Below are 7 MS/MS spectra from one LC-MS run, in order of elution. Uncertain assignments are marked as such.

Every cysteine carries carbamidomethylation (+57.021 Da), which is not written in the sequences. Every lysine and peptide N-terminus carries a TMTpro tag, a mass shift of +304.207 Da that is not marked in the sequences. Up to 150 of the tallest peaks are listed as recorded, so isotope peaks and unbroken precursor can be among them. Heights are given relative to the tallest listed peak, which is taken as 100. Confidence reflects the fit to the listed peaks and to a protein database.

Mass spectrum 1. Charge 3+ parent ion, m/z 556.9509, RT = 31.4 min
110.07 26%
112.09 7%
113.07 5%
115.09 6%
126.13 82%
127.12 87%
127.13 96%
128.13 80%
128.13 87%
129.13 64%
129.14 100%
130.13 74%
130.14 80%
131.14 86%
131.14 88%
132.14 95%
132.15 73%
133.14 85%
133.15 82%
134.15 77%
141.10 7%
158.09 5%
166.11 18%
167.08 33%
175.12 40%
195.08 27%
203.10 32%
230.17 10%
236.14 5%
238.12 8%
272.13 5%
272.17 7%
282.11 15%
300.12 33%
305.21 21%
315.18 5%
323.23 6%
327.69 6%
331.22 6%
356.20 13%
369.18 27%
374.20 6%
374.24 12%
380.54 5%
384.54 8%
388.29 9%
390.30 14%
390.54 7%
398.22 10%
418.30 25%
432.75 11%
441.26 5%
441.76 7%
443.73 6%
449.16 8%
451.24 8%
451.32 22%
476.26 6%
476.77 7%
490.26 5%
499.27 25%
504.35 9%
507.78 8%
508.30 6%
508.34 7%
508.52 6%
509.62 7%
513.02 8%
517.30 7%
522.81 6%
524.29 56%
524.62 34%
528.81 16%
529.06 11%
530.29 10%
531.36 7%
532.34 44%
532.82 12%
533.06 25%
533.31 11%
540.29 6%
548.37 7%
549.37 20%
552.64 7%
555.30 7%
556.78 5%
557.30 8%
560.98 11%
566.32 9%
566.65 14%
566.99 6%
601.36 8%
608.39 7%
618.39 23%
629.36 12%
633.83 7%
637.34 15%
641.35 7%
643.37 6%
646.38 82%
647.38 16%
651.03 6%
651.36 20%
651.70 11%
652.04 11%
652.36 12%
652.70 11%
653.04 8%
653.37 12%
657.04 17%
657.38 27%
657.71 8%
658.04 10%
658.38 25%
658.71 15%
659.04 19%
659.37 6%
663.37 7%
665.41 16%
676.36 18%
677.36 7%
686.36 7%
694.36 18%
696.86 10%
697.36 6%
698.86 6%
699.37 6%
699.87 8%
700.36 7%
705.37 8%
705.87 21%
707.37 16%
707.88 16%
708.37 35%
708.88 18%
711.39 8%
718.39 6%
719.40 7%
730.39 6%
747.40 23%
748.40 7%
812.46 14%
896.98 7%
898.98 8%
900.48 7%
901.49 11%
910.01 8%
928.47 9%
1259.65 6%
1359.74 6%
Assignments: 112.09 immonium R-NH3, 126.13 reporter, 127.12 reporter, 127.13 reporter, 128.13 reporter, 128.13 reporter, 129.13 reporter, 129.14 reporter, 130.13 reporter, 130.14 reporter, 131.14 reporter, 131.14 reporter, 132.14 reporter, 132.15 reporter, 133.14 reporter, 133.15 reporter, 134.15 reporter, 158.09 y1-NH3+, 166.11 y2++, 175.12 y1+, 305.21 intact tag, 327.69 y5++, 331.22 y2+, 356.20 y6++, 476.77 y9++, 524.29 prec-H3PO4+++, 524.62 prec-H3PO4+++ 13C, 540.29 y4-NH3+, 637.34 y5-NH3+, 676.36 b5-H3PO4+, 677.36 b5-H3PO4+ 13C, 694.36 y6-NH3+, 711.39 y6+, 747.40 b6-H3PO4+, 748.40 b6-H3PO4+ 13C
Leading candidate: T(ph)GSSGALGPPERR
Probability: 50%
Runners-up: TGSS(ph)GALGPPERR [30%]; TGS(ph)SGALGPPERR [15%]
Protein: Protein phosphatase 1 regulatory subunit 12C (PPP1R12C, Q9BZL4)
Protein positions: 425-437

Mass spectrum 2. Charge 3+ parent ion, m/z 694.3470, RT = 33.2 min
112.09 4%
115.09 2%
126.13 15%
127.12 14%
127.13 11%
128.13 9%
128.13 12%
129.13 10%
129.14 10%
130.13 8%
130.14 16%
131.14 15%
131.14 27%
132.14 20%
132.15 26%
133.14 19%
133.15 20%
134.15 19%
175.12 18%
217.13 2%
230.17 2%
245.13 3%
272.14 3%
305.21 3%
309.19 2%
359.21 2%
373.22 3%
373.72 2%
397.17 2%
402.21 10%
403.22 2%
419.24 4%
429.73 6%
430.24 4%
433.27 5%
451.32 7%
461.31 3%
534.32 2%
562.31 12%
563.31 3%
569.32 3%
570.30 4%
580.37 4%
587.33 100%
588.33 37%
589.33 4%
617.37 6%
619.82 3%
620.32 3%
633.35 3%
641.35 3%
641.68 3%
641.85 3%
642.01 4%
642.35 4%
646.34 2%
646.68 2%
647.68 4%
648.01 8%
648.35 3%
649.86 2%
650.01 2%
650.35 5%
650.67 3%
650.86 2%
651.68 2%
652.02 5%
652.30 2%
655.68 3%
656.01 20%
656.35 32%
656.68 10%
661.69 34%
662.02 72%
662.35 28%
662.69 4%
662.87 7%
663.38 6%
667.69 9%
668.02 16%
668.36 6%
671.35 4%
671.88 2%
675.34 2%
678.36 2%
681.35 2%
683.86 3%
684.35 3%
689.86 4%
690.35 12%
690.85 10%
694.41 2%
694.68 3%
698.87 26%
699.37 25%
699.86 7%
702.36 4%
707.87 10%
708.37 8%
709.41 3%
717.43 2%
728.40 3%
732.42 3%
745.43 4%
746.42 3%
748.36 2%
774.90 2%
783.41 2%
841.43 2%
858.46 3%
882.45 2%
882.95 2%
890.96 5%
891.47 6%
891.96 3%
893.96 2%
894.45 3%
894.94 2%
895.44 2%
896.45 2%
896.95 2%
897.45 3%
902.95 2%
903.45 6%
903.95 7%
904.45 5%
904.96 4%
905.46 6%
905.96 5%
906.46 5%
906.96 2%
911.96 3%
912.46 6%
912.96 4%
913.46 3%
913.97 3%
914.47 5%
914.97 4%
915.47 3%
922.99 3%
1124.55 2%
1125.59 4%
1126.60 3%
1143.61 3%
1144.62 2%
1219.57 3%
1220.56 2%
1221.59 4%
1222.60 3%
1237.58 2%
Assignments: 112.09 immonium R-NH3, 126.13 reporter, 127.12 reporter, 127.13 reporter, 128.13 reporter, 128.13 reporter, 129.13 reporter, 129.14 reporter, 130.13 reporter, 130.14 reporter, 131.14 reporter, 131.14 reporter, 132.14 reporter, 132.15 reporter, 133.14 reporter, 133.15 reporter, 134.15 reporter, 175.12 y1+, 217.13 internal PF-CO, 245.13 internal PF, 272.14 internal DR, 305.21 intact tag, 309.19 b3-H3PO4++, 373.22 b4-H3PO4++, 373.72 b4-H3PO4++ 13C, 402.21 y3-NH3+, 403.22 y3-NH3+ 13C, 419.24 y3+, 429.73 y7++, 430.24 y7++ 13C, 461.31 b1+, 570.30 y5-NH3+, 587.33 y5+, 588.33 y5+ 13C, 589.33 y5+ 13C2, 617.37 b3-H3PO4+, 619.82 y11++, 620.32 y11++ 13C, 641.35 b9-H3PO4++, 641.85 b9-H3PO4++ 13C, 661.69 prec-H3PO4+++, 662.02 prec-H3PO4+++ 13C, 662.35 prec-H3PO4+++ 13C2, 662.69 prec-H3PO4+++ 13C3, 684.35 y6-H2O+, 698.87 b10-H3PO4++, 699.37 b10-H3PO4++ 13C, 699.86 b10-H3PO4++ 13C2, 702.36 y6+, 745.43 b4-H3PO4+, 841.43 y7-NH3+, 858.46 y7+, 1124.55 y10-NH3+, 1125.59 b8-H3PO4+, 1126.60 b8-H3PO4+ 13C, 1221.59 y11-NH3+, 1222.60 y11-NH3+ 13C
Leading candidate: RSS(ph)QPPADRDPAPFR
Probability: 55%
Runners-up: RS(ph)SQPPADRDPAPFR [45%]
Protein: Cleavage and polyadenylation specificity factor subunit 1 (CPSF1, Q10570)
Protein positions: 764-778

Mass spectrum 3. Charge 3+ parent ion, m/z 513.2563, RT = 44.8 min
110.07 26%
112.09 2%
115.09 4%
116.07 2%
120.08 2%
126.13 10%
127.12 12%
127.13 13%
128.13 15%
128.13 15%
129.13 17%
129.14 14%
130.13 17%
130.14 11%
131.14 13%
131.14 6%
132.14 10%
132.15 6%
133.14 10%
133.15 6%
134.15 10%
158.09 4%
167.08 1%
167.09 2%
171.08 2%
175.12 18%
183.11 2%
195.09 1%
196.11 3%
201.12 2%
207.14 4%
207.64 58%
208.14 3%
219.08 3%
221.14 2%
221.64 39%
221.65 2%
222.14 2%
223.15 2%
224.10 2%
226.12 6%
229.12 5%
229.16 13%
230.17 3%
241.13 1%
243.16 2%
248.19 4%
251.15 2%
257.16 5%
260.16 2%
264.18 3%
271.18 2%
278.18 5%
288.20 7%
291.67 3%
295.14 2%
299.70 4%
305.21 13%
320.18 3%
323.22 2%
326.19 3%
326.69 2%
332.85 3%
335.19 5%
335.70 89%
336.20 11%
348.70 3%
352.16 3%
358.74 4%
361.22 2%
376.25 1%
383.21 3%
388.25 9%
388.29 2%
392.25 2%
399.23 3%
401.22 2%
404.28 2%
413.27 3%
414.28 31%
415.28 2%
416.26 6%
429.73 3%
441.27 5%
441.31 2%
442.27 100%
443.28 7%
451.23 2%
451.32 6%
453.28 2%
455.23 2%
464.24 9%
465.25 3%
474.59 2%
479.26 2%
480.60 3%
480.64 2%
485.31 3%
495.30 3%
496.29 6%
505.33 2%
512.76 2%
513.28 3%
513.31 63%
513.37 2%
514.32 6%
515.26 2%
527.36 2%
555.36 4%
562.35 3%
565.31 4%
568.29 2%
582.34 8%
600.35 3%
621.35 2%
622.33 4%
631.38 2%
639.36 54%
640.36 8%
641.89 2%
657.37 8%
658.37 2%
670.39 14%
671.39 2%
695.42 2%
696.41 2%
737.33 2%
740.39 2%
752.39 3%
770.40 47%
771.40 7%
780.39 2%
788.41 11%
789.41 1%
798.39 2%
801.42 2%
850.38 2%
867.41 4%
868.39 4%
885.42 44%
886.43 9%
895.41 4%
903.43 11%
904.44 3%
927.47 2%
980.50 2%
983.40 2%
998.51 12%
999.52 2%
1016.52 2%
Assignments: 110.07 immonium H, 112.09 immonium R-NH3, 126.13 reporter, 127.12 reporter, 127.13 reporter, 128.13 reporter, 128.13 reporter, 129.13 reporter, 129.14 reporter, 130.13 reporter, 130.14 reporter, 131.14 reporter, 131.14 reporter, 132.14 reporter, 132.15 reporter, 133.14 reporter, 133.15 reporter, 134.15 reporter, 158.09 y1-NH3+, 175.12 y1+, 201.12 internal LD-CO, 221.64 b1++, 222.14 b1++ 13C, 226.12 internal PQ, 229.12 internal LD, 257.16 y4++, 271.18 y2-NH3+, 278.18 b2++, 288.20 y2+, 291.67 y5-H3PO4++, 305.21 intact tag, 320.18 y6-H3PO4++, 335.70 b3++, 336.20 b3++ 13C, 399.23 y3-NH3+, 401.22 b4++, 414.28 a1+, 415.28 a1+ 13C, 416.26 y3+, 429.73 b5++, 442.27 b1+, 443.28 b1+ 13C, 464.24 b6-H3PO4++, 480.60 prec-H3PO4+++, 495.30 y4-H2O+, 496.29 y4-NH3+, 527.36 a2+, 555.36 b2+, 582.34 y5-H3PO4+, 639.36 y6-H3PO4+, 640.36 y6-H3PO4+ 13C, 670.39 b3+, 671.39 b3+ 13C, 737.33 y6+, 770.40 y7-H3PO4+, 771.40 y7-H3PO4+ 13C, 801.42 b4+, 885.42 y8-H3PO4+, 886.43 y8-H3PO4+ 13C, 927.47 b6-H3PO4+, 983.40 y8+, 998.51 y9-H3PO4+, 999.52 y9-H3PO4+ 13C
Leading candidate: HLDMGS(ph)PQLR
Probability: 99%
Runners-up: none in contention
Formula: C56[13C]7H106N17[15N]2O21PS
Protein: Centrosomal protein of 68 kDa (CEP68, Q76N32)
Protein positions: 430-439

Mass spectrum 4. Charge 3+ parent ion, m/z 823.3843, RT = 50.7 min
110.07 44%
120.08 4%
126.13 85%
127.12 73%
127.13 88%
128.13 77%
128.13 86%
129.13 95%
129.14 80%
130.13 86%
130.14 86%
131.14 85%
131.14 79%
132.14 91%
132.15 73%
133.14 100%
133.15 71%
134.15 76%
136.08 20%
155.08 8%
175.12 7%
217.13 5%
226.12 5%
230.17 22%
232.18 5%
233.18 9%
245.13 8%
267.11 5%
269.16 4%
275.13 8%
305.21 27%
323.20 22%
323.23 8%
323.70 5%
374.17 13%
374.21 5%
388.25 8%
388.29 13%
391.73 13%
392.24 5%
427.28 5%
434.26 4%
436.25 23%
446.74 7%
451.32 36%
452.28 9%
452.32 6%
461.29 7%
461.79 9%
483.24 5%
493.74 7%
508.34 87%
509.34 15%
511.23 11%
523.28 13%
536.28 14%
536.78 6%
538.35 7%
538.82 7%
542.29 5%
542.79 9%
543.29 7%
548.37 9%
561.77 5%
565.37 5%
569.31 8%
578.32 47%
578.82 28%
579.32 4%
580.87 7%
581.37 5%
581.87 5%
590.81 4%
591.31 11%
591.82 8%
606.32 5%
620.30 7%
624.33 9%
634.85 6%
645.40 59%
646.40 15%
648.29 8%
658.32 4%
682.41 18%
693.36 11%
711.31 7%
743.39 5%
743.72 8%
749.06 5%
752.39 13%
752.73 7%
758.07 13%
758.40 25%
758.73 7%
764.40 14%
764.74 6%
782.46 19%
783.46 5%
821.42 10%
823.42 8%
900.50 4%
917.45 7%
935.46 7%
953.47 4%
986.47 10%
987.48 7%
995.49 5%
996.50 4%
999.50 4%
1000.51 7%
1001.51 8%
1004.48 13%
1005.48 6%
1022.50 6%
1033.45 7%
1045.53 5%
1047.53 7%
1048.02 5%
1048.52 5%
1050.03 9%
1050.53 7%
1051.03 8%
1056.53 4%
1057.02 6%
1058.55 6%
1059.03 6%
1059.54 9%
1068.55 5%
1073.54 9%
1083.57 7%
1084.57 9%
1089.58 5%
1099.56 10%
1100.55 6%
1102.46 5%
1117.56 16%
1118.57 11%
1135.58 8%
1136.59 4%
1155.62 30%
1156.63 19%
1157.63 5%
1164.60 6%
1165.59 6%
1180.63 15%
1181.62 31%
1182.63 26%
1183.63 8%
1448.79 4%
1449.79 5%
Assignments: 110.07 immonium H, 120.08 immonium F, 126.13 reporter, 127.12 reporter, 127.13 reporter, 128.13 reporter, 128.13 reporter, 129.13 reporter, 129.14 reporter, 130.13 reporter, 130.14 reporter, 131.14 reporter, 131.14 reporter, 132.14 reporter, 132.15 reporter, 133.14 reporter, 133.15 reporter, 134.15 reporter, 217.13 internal PF-CO, 245.13 internal PF, 267.11 internal EH, 275.13 internal HH, 305.21 intact tag, 323.20 y3++, 323.70 y3++ 13C, 374.17 internal PFE, 391.73 y4++, 392.24 y4++ 13C, 436.25 b1+, 451.32 y1+, 452.32 y1+ 13C, 508.34 y2+, 509.34 y2+ 13C, 511.23 internal PFEH, 523.28 b2+, 569.31 y7-H2O++, 578.32 y7++, 578.82 y7++ 13C, 579.32 y7++ 13C2, 606.32 b3-H2O+, 624.33 b3+, 634.85 y8++, 645.40 y3+, 646.40 y3+ 13C, 648.29 internal PFEHH, 693.36 b4-H3PO4+, 782.46 y4+, 783.46 y4+ 13C, 821.42 b5-H3PO4+, 935.46 b6-H3PO4+, 1102.46 b7-H3PO4+, 1155.62 y7+, 1156.63 y7+ 13C, 1157.63 y7+ 13C2
Leading candidate: MSTS(ph)QNS(ph)IPFEHHGK
Probability: 95%
Runners-up: none in contention
Formula: C88[13C]14H162N24[15N]4O36P2S
Protein: Isoform 2 of Casein kinase I isoform delta (CSNK1D, P48730-2)
Protein positions: 395-409

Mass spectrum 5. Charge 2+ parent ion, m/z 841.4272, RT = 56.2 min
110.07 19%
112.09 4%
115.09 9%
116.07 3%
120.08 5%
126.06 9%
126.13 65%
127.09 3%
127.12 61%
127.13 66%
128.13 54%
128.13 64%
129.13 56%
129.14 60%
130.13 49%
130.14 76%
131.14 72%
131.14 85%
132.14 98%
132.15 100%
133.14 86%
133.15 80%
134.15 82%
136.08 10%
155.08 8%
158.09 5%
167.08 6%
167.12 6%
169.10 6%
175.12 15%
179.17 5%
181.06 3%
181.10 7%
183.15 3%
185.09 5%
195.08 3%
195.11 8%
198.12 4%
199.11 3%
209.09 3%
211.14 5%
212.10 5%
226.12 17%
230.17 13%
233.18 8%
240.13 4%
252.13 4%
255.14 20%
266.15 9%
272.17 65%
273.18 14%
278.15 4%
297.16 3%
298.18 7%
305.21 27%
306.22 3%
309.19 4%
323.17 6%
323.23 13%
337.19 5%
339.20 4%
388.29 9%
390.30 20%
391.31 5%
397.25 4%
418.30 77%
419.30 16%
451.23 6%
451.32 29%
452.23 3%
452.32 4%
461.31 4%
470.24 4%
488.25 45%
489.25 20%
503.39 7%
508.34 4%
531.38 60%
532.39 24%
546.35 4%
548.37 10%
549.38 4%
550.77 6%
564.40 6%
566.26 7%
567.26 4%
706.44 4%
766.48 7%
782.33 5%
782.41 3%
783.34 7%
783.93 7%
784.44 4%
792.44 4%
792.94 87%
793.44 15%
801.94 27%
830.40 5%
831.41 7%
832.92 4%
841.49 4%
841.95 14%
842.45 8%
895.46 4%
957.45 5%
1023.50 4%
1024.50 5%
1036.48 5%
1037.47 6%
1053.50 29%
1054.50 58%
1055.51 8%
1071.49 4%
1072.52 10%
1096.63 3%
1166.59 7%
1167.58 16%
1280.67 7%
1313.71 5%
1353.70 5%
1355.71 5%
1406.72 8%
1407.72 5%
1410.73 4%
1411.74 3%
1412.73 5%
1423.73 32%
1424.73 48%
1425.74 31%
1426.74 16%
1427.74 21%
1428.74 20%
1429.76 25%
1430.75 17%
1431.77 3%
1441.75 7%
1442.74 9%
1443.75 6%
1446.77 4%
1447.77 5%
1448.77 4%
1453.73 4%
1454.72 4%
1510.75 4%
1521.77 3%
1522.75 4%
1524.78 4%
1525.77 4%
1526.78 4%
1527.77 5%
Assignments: 112.09 immonium R-NH3, 126.13 reporter, 127.12 reporter, 127.13 reporter, 128.13 reporter, 128.13 reporter, 129.13 reporter, 129.14 reporter, 130.13 reporter, 130.14 reporter, 131.14 reporter, 131.14 reporter, 132.14 reporter, 132.15 reporter, 133.14 reporter, 133.15 reporter, 134.15 reporter, 158.09 y1-NH3+, 175.12 y1+, 255.14 y2-NH3+, 272.17 y2+, 273.18 y2+ 13C, 305.21 intact tag, 306.22 intact tag 13C, 390.30 a1+, 391.31 a1+ 13C, 418.30 b1+, 419.30 b1+ 13C, 470.24 y4-H2O+, 488.25 y4+, 489.25 y4+ 13C, 503.39 a2+, 531.38 b2+, 532.39 b2+ 13C, 792.44 prec-H3PO4++, 830.40 y7+, 832.92 prec-NH3++, 1053.50 y10-H3PO4+, 1096.63 b8-H3PO4+, 1166.59 y11-H3PO4+
Leading candidate: LIPGS(ph)NLDSEPR
Probability: 99%
Runners-up: none in contention
Formula: C63[13C]7H118N17[15N]2O26P
Protein: Protein GOLM2 (GOLM2, Q6P4E1)
Protein positions: 324-335

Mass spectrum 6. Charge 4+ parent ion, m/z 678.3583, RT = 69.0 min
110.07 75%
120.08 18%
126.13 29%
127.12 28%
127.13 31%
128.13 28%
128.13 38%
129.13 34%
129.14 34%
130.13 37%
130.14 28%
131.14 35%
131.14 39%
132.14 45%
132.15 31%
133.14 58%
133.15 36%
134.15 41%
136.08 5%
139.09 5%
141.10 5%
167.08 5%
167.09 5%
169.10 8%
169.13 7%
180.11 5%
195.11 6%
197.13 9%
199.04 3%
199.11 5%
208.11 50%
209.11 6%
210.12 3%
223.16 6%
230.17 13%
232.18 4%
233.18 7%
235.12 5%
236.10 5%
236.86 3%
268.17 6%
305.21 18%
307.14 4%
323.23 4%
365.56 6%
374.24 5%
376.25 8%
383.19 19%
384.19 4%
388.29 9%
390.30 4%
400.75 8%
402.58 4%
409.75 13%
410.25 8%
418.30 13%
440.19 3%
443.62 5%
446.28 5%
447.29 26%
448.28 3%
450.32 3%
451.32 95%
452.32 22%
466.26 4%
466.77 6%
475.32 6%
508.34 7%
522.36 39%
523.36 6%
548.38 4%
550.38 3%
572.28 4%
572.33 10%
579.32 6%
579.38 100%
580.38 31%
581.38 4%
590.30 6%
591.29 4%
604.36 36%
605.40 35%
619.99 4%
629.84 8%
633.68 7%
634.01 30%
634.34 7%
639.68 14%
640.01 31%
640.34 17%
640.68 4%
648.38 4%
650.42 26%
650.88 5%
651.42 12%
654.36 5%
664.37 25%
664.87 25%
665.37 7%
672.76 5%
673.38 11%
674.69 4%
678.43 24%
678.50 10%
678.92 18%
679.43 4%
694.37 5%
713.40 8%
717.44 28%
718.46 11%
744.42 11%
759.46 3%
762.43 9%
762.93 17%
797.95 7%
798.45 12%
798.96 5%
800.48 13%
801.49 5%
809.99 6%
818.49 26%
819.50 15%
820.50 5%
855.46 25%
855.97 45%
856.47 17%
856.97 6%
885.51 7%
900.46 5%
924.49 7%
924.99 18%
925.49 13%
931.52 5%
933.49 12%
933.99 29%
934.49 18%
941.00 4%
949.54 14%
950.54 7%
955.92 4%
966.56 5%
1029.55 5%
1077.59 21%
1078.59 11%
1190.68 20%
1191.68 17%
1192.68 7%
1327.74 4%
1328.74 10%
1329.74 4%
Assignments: 110.07 immonium H, 126.13 reporter, 127.12 reporter, 127.13 reporter, 128.13 reporter, 128.13 reporter, 129.13 reporter, 129.14 reporter, 130.13 reporter, 130.14 reporter, 131.14 reporter, 131.14 reporter, 132.14 reporter, 132.15 reporter, 133.14 reporter, 133.15 reporter, 134.15 reporter, 141.10 internal PA-CO, 169.10 internal PA, 169.13 internal PV-CO, 197.13 internal PV, 235.12 internal HP, 268.17 internal PVA, 305.21 intact tag, 374.24 y5++, 383.19 internal PVAD, 384.19 internal PVAD 13C, 390.30 a1+, 418.30 b1+, 451.32 y1+, 452.32 y1+ 13C, 475.32 b2+, 522.36 y2+, 523.36 y2+ 13C, 579.38 y3+, 580.38 y3+ 13C, 581.38 y3+ 13C2, 604.36 b3+, 650.42 y4+, 651.42 y4+ 13C, 664.37 b9++, 664.87 b9++ 13C, 665.37 b9++ 13C2, 717.44 b4+, 762.43 b11++, 797.95 b12++, 798.45 b12++ 13C, 798.96 b12++ 13C2, 800.48 b5-H2O+, 801.49 b5-H2O+ 13C, 818.49 b5+, 819.50 b5+ 13C, 820.50 b5+ 13C2, 855.46 b13++, 855.97 b13++ 13C, 856.47 b13++ 13C2, 856.97 b13++ 13C3, 931.52 b6-H2O+, 933.49 b15-H3PO4++, 949.54 b6+, 950.54 b6+ 13C, 1077.59 b7+, 1078.59 b7+ 13C, 1190.68 b8+, 1191.68 b8+ 13C, 1192.68 b8+ 13C2, 1327.74 b9+
Leading candidate: LGELTMQLHPVADSS(ph)PAGAK
Probability: 75%
Runners-up: LGELTMQLHPVADS(ph)SPAGAK [20%]
Protein: BPTF-associated chromatin complex component 1 (BACC1, Q8IXM2)
Protein positions: 22-41

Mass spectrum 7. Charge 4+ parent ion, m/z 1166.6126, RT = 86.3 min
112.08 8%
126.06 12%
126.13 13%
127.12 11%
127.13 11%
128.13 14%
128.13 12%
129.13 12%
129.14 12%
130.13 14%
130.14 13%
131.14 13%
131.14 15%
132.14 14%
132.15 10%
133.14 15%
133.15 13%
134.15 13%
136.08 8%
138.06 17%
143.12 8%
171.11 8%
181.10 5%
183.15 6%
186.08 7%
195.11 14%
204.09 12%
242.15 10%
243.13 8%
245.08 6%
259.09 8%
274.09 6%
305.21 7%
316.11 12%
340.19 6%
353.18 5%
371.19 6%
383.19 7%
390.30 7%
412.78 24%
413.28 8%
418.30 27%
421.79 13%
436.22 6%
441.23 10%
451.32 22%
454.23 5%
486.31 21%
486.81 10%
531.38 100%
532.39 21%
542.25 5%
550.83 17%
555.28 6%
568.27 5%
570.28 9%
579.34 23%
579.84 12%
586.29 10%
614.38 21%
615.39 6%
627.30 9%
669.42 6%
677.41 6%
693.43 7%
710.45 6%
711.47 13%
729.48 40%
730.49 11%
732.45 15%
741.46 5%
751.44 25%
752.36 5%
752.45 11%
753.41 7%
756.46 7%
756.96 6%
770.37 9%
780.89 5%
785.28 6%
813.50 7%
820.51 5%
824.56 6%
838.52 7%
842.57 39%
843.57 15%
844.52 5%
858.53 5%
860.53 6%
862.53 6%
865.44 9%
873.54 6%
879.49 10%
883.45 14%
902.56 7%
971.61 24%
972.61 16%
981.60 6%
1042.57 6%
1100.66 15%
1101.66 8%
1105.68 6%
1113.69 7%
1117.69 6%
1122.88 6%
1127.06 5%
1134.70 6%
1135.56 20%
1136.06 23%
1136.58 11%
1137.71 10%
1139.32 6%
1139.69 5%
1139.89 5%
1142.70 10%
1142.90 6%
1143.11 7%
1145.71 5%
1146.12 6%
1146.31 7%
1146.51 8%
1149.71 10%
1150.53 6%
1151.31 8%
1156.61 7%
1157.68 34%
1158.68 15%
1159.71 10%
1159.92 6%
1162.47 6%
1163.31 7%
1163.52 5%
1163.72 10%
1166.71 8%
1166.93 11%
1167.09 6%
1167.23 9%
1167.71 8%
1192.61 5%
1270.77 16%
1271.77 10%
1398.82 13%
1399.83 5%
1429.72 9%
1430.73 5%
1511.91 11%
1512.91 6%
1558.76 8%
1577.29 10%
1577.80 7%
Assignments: 126.13 reporter, 127.12 reporter, 127.13 reporter, 128.13 reporter, 128.13 reporter, 129.13 reporter, 129.14 reporter, 130.13 reporter, 130.14 reporter, 131.14 reporter, 131.14 reporter, 132.14 reporter, 132.15 reporter, 133.14 reporter, 133.15 reporter, 134.15 reporter, 136.08 immonium Y, 143.12 internal GL-CO, 171.11 internal GL, 242.15 internal LQ, 243.13 internal LE, 259.09 internal EE, 305.21 intact tag, 316.11 internal EEG, 340.19 internal PLE, 371.19 internal PTAT, 383.19 internal PSPT, 390.30 a1+, 418.30 b1+, 441.23 internal PTLE, 451.32 y1+, 454.23 internal PSPTA, 531.38 b2+, 532.39 b2+ 13C, 542.25 internal PLESD, 555.28 internal PSPTAT, 570.28 internal PTLEE, 586.29 internal PTATSQ, 614.38 y2+, 615.39 y2+ 13C, 627.30 internal PTLEEG, 711.47 b4-H2O+, 729.48 b4+, 730.49 b4+ 13C, 751.44 y3+, 752.45 y3+ 13C, 824.56 b5-H2O+, 842.57 b5+, 843.57 b5+ 13C, 879.49 y4+, 971.61 b6+, 972.61 b6+ 13C, 1042.57 y5+, 1100.66 b7+, 1101.66 b7+ 13C, 1127.06 y16-NH3++, 1135.56 y16++, 1136.06 y16++ 13C, 1156.61 y6+, 1157.68 b8+, 1158.68 b8+ 13C, 1270.77 b9+, 1271.77 b9+ 13C, 1398.82 b10+, 1399.83 b10+ 13C, 1429.72 y8+, 1430.73 y8+ 13C, 1511.91 b11+, 1512.91 b11+ 13C, 1558.76 y9+
Leading candidate: IIPTLEEGLQLPSPTATSQLPLESDAVECLNYQHYK
Probability: 99%
Runners-up: none in contention
Formula: C196[13C]14H334N46[15N]4O66S
Protein: Heterogeneous nuclear ribonucleoprotein K (HNRNPK, P61978)
Protein positions: 104-139

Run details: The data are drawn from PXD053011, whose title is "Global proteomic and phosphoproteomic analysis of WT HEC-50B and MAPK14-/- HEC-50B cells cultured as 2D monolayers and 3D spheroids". Taxon: Homo sapiens. enzyme=trypsin. Precursors were fragmented using HCD; instrument: Orbitrap Exploris 480.